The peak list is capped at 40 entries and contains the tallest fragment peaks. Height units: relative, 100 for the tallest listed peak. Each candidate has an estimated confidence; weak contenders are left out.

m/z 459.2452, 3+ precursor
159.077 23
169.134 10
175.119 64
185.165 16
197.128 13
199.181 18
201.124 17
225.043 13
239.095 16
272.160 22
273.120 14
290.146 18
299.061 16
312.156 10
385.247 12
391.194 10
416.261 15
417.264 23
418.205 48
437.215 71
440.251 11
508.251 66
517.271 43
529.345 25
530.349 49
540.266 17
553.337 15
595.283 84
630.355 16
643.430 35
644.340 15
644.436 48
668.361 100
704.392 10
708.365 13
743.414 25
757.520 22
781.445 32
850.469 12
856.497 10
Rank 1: KPVDLDLSAFDR
Chance of being right: 0.99
PTMs: none
Monoisotopic mass: 1374.7143 Da
Matched intensity: 56%
Bonds covered: 8 of 11
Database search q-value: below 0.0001
Protein: Outer membrane protein assembly factor BamA (omp, O67326)
Measured neutral mass: 1374.714 Da
Fragment assignments: 668.361 = b6; 595.283 = y5; 437.215 = y3; 508.251 = y4; 175.119 = y1; 781.445 = b7; 159.077 = internal-SA; 272.160 = internal-LSA; 290.146 = y2; 540.266 = internal-PVDLD; 201.124 = internal-LS; 553.337 = b5; 273.120 = y2-NH3; 197.128 = internal-PV; 708.365 = y6; 850.469 = b8-H2O; 440.251 = b4; 169.134 = internal-PV-CO; 312.156 = internal-PVD

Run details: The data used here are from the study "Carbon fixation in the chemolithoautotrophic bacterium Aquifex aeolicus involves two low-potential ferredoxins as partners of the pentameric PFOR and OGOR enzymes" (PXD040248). In terms of species, the sample is from Aquifex aeolicus. enzyme=trypsin. Fragmentation: HCD; instrument: Q Exactive.